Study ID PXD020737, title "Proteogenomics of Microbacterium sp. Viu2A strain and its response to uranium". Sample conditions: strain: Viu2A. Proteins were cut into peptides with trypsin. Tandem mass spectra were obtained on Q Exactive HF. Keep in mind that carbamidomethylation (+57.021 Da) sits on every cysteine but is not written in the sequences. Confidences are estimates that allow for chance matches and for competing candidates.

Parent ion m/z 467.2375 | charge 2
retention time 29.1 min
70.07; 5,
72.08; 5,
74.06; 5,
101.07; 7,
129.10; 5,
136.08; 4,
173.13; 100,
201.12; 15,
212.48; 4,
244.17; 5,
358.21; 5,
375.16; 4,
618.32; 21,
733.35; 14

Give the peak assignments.
immonium P at 70.07; immonium V at 72.08; a1 at 74.06; y1-H2O at 129.10; immonium Y at 136.08; a2 at 173.13; b2 at 201.12; y2 at 244.17; y3 at 358.21; internal-PYN at 375.16; y5 at 618.32; y6 at 733.35

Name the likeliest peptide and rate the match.
#1 TVDPYNPK (confidence 99%)